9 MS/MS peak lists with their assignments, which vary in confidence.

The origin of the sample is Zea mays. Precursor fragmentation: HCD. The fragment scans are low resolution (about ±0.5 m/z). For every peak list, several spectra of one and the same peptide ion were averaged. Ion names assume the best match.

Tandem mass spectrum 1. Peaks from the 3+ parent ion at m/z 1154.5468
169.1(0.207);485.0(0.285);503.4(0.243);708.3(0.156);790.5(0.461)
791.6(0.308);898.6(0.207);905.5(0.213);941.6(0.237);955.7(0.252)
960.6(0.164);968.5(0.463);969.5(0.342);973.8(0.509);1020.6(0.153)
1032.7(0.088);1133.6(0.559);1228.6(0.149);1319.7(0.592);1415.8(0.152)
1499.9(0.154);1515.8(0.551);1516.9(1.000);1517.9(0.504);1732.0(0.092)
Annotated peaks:
503.4 → y5
708.3 → b12^2
790.5 → y8
898.6 → b8
905.5 → y9
941.6 → a9
973.8 → y19^2
1133.6 → y11
1319.7 → y12
1415.8 → b12
1499.9 → b13-NH3
1515.8 → y14
1516.9 → b13
1517.9 → b13 iso1
1732.0 → b15
Best hit: HRPSSAFN(deam)APYWTTNSGAPVWNNDSSLTVGAR
Match probability: 0.60
Competing matches: HRPSSAFNAPYWTTN(deam)SGAPVWNNDSSLTVGAR 0.25
The site of the modification is ambiguous.

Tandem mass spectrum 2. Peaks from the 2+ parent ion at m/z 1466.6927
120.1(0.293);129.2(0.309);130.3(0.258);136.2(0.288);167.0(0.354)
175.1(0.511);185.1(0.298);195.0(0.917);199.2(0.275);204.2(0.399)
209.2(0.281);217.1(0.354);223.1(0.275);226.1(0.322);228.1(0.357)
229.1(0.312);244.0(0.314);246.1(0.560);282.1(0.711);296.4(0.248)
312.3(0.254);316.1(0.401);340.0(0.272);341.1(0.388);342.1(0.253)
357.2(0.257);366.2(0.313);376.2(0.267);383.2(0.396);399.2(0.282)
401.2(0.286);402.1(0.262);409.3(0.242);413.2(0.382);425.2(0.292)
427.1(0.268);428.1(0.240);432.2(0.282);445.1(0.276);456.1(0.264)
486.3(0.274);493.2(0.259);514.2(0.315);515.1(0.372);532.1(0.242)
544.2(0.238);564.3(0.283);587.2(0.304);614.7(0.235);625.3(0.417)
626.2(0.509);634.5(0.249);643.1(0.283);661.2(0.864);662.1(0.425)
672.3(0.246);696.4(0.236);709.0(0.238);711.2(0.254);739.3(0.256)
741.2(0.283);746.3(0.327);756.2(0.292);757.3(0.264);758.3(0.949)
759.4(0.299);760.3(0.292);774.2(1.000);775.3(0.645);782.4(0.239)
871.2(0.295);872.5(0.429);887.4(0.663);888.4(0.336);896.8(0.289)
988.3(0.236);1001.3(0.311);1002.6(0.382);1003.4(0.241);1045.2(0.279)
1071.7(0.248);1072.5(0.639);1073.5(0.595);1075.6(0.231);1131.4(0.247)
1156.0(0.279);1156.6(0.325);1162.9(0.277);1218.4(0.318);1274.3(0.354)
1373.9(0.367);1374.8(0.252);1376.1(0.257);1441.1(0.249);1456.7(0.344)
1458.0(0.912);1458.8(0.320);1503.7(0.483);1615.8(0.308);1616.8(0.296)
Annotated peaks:
120.1 → immonium F
136.2 → immonium Y
167.0 → a2
175.1 → y1
195.0 → b2
228.1 → y2-H2O
246.1 → y2
282.1 → b3
383.2 → y3
427.1 → b4-H2O
445.1 → b4
514.2 → y4
532.1 → b5
643.1 → b6-H2O or y5-H2O
661.2 → b6 or y5
756.2 → b7-H2O
758.3 → y6
759.4 → y6 iso1
774.2 → b7
775.3 → b7 iso1
872.5 → y7
887.4 → b8
888.4 → b8 iso1
1002.6 → b9
1072.5 → y9
1131.4 → b10
1218.4 → b11
1373.9 → y12
1374.8 → y12 iso1
1458.0 → p-H2O^2
1615.8 → y14
1616.8 → y14 iso1
Best hit: GHSYSEIIN(deam)ESVIESVDSLNPFMHAR
Match probability: 0.98

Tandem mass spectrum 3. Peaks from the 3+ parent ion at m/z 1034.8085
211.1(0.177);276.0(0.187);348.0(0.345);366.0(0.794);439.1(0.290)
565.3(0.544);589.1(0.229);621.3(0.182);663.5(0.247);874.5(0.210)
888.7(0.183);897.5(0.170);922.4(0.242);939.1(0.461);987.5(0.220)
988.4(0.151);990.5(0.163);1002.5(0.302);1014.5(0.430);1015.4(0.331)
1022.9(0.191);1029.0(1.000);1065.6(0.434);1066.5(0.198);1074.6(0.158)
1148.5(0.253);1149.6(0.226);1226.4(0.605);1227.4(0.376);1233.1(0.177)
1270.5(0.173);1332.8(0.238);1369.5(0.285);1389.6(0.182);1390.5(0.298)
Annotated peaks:
276.0 → y2
348.0 → b3-H2O
366.0 → b3
439.1 → y3
565.3 → b5
621.3 → y5-NH3
874.5 → b8
888.7 → y16^2 or b25^3
939.1 → b18^2
987.5 → b9 or b19^2
1014.5 → y8
1015.4 → y8 iso1
1029.0 → p-H2O^3
1074.6 → b10
1226.4 → y10
1227.4 → y10 iso1
1233.1 → b23^2
1332.8 → b25^2
1369.5 → y25^2
1389.6 → y11
Best hit: IDHAKPLVISHN(deam)GASGDYPDC(cam)TDQAYEK
Match probability: 0.90

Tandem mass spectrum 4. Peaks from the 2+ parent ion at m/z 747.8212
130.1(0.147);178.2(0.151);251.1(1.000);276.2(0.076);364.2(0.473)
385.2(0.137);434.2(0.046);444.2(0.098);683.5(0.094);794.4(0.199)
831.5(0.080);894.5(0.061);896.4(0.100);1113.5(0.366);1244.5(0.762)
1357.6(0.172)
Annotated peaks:
130.1 → y1-NH3
251.1 → b2
276.2 → y2
364.2 → b3-H2O
444.2 → y4-H2O
683.5 → b6-H2O
794.4 → y7
1113.5 → y10
1244.5 → y11
1357.6 → y12
Best hit: HLMAFTGC(cam)DDAEK
Match probability: 0.90

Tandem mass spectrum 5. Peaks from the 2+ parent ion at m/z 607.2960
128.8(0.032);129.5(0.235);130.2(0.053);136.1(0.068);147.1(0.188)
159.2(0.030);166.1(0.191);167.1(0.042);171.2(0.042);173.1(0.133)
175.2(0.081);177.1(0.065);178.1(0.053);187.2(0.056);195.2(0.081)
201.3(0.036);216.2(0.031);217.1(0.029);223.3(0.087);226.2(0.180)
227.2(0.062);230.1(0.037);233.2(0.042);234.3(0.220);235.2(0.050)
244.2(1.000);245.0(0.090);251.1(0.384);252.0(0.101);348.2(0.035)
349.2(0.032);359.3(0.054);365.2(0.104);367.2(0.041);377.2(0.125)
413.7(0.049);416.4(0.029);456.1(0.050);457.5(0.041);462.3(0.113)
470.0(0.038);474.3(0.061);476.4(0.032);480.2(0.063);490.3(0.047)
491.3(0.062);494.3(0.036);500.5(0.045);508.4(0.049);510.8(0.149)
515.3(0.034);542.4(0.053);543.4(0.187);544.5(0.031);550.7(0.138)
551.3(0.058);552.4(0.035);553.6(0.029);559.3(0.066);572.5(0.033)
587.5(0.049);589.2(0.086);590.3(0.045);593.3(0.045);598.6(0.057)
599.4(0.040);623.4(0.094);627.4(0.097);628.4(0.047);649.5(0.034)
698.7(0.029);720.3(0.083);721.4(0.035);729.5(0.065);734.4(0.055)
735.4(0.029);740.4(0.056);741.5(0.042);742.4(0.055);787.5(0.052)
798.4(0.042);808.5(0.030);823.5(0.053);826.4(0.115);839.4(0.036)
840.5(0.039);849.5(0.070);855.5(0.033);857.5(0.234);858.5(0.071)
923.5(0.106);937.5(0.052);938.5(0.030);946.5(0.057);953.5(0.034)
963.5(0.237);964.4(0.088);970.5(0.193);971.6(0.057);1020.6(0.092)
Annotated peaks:
147.1 → y1
223.3 → a2
226.2 → y2-H2O
233.2 → b2-H2O
244.2 → y2
251.1 → b2
348.2 → b3-NH3
365.2 → b3
462.3 → b4-H2O
474.3 → y4
480.2 → b4
550.7 → y9^2
627.4 → b5
628.4 → b5 iso1
734.4 → y6
735.4 → y6 iso1
740.4 → b6
855.5 → b7
963.5 → y8
964.4 → y8 iso1
970.5 → b8
971.6 → b8 iso1
Best hit: IHNDFIDDPK
Match probability: 0.99

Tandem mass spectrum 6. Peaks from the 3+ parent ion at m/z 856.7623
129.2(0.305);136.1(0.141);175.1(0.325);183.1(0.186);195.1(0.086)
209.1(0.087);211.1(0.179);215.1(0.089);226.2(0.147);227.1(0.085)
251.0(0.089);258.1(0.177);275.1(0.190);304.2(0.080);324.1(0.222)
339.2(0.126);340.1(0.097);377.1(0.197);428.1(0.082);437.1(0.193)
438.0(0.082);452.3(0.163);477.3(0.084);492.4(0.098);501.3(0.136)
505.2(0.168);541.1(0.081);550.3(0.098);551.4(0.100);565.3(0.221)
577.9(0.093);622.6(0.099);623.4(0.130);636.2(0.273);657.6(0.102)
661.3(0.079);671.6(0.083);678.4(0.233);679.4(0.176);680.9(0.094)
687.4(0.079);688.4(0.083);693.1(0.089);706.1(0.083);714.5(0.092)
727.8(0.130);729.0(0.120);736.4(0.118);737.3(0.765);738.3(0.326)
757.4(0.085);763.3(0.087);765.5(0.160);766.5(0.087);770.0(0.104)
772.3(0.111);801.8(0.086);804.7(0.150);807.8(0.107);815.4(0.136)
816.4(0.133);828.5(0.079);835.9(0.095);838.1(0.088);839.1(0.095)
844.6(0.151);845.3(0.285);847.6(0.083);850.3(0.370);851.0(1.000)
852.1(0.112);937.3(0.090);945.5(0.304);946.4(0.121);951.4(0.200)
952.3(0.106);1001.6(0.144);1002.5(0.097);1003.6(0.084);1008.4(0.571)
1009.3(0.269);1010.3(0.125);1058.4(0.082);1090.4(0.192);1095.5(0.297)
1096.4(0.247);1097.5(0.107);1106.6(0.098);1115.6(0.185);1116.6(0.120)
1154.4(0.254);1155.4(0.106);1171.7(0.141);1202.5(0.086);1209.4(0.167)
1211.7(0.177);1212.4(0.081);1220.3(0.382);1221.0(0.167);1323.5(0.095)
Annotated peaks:
175.1 → y1
209.1 → b2-NH3
226.2 → b2
339.2 → b3
377.1 → y3
452.3 → b4
501.3 → b9^2
505.2 → y4
565.3 → b5
623.4 → b11^2
636.2 → y5
661.3 → b6-NH3
678.4 → b6
737.3 → y6
738.3 → y6 iso1
815.4 → b7
850.3 → y7
945.5 → y17^2
951.4 → y8
952.3 → y8 iso1
1001.6 → b9
1008.4 → y9
1009.3 → y9 iso1
1095.5 → y10
1096.4 → y10 iso1
1115.6 → y20^2
1209.4 → y11
1220.3 → y22^2
1323.5 → y12
Best hit: KPILLIHGEQ(deam)DNNSGTLTMQSDR
Match probability: 0.65
Competing matches: KPILLIHGEQDN(deam)NSGTLTMQSDR 0.25; KPILLIHGEQDNN(deam)SGTLTMQSDR 0.10
The site of the modification is ambiguous.

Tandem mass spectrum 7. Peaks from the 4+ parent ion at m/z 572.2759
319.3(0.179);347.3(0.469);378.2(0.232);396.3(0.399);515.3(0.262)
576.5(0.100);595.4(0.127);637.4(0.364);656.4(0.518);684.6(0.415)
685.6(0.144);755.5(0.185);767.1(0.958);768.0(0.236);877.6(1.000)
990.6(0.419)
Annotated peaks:
319.3 → b7-H2O^2
347.3 → y3
637.4 → b7-H2O
684.6 → y12-H2O^2
767.1 → y13^2
877.6 → y8
990.6 → y9
Best hit: GTTHGSNVFEEHIGDMNITVK
Match probability: 0.90

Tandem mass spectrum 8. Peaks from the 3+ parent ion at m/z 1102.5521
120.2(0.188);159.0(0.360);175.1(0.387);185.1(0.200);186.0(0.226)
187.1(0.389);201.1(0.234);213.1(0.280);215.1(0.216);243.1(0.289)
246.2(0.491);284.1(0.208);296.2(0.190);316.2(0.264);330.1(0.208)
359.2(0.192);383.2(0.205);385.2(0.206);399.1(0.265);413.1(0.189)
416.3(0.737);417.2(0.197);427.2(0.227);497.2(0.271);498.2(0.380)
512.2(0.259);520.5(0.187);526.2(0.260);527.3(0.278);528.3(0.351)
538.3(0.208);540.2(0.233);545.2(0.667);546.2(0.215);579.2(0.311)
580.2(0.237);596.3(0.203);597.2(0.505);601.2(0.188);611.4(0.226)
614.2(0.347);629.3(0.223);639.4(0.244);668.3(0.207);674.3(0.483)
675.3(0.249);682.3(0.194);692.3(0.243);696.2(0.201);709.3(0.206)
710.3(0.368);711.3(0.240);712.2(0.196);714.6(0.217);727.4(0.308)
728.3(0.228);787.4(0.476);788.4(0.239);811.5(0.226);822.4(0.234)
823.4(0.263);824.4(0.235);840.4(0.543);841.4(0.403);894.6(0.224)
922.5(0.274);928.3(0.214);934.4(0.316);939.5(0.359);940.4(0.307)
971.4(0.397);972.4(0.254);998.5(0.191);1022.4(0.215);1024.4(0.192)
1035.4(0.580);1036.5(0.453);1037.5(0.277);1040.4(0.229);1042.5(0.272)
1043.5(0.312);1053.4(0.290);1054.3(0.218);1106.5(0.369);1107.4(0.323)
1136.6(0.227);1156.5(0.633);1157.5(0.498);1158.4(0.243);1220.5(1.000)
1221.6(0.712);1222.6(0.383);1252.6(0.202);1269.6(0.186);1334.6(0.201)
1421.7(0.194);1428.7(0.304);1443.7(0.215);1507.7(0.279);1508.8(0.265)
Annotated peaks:
175.1 → y1
186.0 → b2
215.1 → a3
243.1 → b3
246.2 → y2
316.2 → a4
359.2 → y3
383.2 → b5-H2O
416.3 → y4
417.2 → y4 iso1
497.2 → b6-H2O
498.2 → b6-NH3
527.3 → y5-H2O
545.2 → y5
546.2 → y5 iso1
596.3 → b7-H2O
597.2 → b7-NH3
611.4 → y11^2
614.2 → b7
674.3 → y6
675.3 → y6 iso1
709.3 → b8-H2O
710.3 → b8-NH3
727.4 → b8
787.4 → y7
788.4 → y7 iso1
822.4 → b9-H2O
840.4 → b9
922.5 → b10-NH3
934.4 → y8
939.5 → b10
1035.4 → y9
1036.5 → y9 iso1
1040.4 → b11
1043.5 → b21^2
1106.5 → y10
1107.4 → y10 iso1
1221.6 → y11
1222.6 → y11 iso1
1252.6 → b13
1334.6 → y12
1421.7 → y13 or b15-NH3
Best hit: GQGTGNVLIVTLVDAETESSIN(deam)ATM(ox)LEEGLAR
Match probability: 0.99

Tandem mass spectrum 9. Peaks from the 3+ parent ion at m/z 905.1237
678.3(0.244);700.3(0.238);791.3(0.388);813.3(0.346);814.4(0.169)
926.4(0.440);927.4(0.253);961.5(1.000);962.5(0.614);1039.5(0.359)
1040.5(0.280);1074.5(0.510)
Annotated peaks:
678.3 → y6
700.3 → b6
791.3 → y7
813.3 → b7
814.4 → b7 iso1
926.4 → b8
927.4 → b8 iso1
961.5 → y9
962.5 → y9 iso1
1039.5 → b9
1040.5 → b9 iso1
1074.5 → y10
Best hit: FNDADHLILKEDDIIGILDSDDVK
Match probability: 0.90